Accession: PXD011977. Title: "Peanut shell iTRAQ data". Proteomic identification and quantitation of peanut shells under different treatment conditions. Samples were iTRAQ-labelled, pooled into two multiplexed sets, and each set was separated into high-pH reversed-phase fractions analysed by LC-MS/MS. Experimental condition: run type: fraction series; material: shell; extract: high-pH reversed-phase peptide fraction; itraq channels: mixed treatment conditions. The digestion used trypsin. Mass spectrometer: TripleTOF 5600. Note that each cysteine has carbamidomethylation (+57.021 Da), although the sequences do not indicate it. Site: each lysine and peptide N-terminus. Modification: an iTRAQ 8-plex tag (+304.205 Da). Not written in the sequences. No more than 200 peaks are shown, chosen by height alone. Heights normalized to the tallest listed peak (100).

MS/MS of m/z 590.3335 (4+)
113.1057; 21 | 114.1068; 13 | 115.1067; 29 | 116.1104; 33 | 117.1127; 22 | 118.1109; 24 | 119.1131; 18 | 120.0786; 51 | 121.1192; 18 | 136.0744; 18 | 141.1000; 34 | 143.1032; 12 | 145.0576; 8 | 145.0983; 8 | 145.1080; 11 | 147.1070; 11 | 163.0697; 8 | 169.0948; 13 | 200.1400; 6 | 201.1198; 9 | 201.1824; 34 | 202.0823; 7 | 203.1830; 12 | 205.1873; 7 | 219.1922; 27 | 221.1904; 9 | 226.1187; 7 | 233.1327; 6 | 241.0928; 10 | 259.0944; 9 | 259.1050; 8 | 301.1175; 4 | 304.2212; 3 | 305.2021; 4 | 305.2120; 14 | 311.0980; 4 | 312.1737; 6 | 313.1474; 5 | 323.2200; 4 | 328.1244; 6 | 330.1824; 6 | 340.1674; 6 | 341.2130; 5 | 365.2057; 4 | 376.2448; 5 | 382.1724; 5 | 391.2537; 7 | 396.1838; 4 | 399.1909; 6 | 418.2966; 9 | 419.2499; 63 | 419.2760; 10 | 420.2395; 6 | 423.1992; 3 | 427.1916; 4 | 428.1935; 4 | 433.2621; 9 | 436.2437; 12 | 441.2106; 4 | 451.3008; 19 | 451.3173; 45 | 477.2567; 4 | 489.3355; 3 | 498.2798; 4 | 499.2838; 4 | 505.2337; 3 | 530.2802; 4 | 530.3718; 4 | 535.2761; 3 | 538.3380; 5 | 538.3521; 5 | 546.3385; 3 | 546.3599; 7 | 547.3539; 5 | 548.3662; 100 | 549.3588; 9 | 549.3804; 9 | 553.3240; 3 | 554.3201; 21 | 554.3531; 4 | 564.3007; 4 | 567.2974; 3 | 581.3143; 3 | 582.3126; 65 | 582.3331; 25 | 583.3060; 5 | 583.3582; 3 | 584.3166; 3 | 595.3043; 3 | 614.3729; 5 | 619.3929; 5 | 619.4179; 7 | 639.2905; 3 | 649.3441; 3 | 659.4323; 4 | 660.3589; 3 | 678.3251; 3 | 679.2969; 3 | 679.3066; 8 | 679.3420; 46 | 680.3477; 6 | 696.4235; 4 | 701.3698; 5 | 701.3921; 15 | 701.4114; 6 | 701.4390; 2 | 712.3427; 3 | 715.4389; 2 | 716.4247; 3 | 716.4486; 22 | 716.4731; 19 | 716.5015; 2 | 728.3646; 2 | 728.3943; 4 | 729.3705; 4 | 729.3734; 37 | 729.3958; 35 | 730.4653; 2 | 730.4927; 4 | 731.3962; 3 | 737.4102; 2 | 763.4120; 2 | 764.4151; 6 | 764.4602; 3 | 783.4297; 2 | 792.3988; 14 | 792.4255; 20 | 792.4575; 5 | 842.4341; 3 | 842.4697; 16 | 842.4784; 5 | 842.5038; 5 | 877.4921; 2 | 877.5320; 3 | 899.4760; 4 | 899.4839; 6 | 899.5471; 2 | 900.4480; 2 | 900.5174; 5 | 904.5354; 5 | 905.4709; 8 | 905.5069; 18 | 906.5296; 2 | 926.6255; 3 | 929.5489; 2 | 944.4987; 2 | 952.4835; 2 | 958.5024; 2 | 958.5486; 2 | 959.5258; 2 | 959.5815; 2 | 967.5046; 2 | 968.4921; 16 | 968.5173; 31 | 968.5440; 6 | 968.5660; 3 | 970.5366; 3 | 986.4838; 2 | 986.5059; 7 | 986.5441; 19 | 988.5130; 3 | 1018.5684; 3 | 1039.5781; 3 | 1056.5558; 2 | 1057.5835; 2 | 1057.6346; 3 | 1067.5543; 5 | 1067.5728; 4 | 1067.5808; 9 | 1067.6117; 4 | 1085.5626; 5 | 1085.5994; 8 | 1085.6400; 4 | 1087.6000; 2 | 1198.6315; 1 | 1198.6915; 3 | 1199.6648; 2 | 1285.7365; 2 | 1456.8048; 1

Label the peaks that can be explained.
y1 451.3173, y2 548.3662, y3 619.4179, y4 716.4486, y7 959.5815, y17²⁺ 970.5366, b1 419.2499, b2 582.3126, b3 729.3958, b4 842.4697, b5 899.4839, b6 986.5059, b7 1085.5994, b2-H2O 564.3007, b3-NH3 712.3427, b6-H2O 968.5173, b7-H2O 1067.5808, a1 391.2537, a2 554.3201, a3 701.3921, a7 1057.5835, int SGG 202.0823, immonium Y 136.0744, tag ion 305.2120, tag reporter 113.1057, tag reporter 114.1068, tag reporter 115.1067, tag reporter 116.1104, tag reporter 117.1127, tag reporter 118.1109, tag reporter 119.1131, tag reporter 121.1192

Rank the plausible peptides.
NYFIGSVLSGGGSVPAPK (firm, 99%)

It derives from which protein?
beta-glucosidase (Ahy_B07g088346, A0A444YE88), residues 73 to 90 (not unique: other genes encoding it, 1).

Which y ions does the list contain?
y1, y2, y3, y4, y7 and y17.